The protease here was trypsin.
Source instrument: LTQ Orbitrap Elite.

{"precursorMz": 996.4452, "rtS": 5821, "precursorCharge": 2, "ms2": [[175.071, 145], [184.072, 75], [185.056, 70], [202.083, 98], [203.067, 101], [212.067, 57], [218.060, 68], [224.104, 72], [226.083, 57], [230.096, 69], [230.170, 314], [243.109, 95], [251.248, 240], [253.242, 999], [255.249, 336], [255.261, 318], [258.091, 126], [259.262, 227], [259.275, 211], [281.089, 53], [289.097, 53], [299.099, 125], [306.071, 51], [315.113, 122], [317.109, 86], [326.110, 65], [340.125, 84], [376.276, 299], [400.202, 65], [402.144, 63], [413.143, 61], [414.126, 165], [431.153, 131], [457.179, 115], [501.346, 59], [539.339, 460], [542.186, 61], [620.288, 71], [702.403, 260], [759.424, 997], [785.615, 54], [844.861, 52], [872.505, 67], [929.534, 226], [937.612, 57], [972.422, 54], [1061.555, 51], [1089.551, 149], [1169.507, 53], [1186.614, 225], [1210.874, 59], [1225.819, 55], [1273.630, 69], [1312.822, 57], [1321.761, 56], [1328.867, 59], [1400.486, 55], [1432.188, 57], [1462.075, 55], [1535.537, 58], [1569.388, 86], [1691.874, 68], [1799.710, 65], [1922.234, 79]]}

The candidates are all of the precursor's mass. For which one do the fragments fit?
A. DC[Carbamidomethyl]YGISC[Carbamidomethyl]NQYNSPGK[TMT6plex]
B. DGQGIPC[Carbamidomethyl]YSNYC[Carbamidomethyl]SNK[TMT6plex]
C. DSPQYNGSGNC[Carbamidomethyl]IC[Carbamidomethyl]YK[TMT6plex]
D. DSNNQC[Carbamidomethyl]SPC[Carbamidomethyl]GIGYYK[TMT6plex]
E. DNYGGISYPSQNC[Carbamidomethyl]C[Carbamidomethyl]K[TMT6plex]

Candidate D.

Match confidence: firm, 99%
Peak identities: 175.07 = a2 | 184.07 = internal SN-H2O | 185.06 = b2-H2O | 202.08 = internal SN | 203.07 = b2 | 218.06 = internal C[Carbamidomethyl]G | 230.10 = internal PC[Carbamidomethyl]-CO | 230.17 = cleaved tag | 243.11 = internal NQ | 258.09 = internal PC[Carbamidomethyl] | 289.10 = internal QC[Carbamidomethyl] | 299.10 = b3-H2O | 315.11 = internal PC[Carbamidomethyl]G | 317.11 = b3 | 376.28 = y1 | 402.14 = internal SPC[Carbamidomethyl]G | 413.14 = b4-H2O | 414.13 = b4-NH3 | 431.15 = b4 | 539.34 = y2 | 542.19 = b5-NH3 | 702.40 = y3 | 759.42 = y4 | 872.51 = y5 | 929.53 = y6 | 1089.55 = y7 | 1186.61 = y8